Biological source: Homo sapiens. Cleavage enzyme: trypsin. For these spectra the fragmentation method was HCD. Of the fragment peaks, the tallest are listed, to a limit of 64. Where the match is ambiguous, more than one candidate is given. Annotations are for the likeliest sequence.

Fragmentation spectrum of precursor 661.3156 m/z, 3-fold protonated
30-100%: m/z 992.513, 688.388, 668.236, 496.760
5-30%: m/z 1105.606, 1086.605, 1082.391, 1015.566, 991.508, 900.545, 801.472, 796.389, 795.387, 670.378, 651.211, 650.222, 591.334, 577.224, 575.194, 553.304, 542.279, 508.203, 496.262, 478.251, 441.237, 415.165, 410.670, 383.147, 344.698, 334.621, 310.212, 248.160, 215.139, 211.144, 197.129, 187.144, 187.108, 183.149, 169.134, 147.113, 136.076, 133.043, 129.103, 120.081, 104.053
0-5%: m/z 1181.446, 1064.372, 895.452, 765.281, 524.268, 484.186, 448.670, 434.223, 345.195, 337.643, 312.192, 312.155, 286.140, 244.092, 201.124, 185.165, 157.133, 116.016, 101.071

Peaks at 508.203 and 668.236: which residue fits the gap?
Difference 160.033, in line with cysteine (C) with carbamidomethylation (residue mass 160.031).

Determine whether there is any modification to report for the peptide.
Yes; carbamidomethylation on C5.

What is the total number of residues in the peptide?
Number of residues: 17.

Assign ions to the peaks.
147.113 [y1 +K]; 248.160 [y2 +T]; 478.251 [y4 +TE]; 591.334 [y5 +L]; 688.388 [y6 +P]; 344.698 [y6²⁺]; 801.472 [y7 +I]; 900.545 [y8 +V]; 1015.566 [y9 +D]; 1086.605 [y10 +A]; 244.092 [b2 +QD]; 508.203 [b4 +TY]; 668.236 [b5 +C(+57.02)]; 765.281 [b6 +P]; 1082.391 [b9 +MAD]; 129.103 [y1-H2O]; 670.378 [y6-H2O]; 650.222 [b5-H2O]; 651.211 [b5-NH3]; 1064.372 [b9-H2O]; 101.071 [a1]; 183.149 [int IP-CO]; 187.144 [int LT-CO]; 197.129 [int LT-H2O]; 211.144 [int IP]; 215.139 [int LT]; 286.140 [int ADV]; 310.212 [int VIP]; 312.192 [int PLT]; 415.165 [int PMAD]; 441.237 [int PLTE]; 542.279 [int PLTET]; 104.053 [imm. M]; 133.043 [imm. C(cam)]; 136.076 [imm. Y]

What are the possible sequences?
QDTYC(+57.02)PMADVIPLTETK
Probability correct: 99%

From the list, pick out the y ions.
y1, y2, y4, y5, y6, y7, y8, y9 and y10.

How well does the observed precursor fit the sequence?
A theoretical m/z of 661.3130 puts the error at +3.9 ppm.

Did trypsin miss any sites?
None were missed.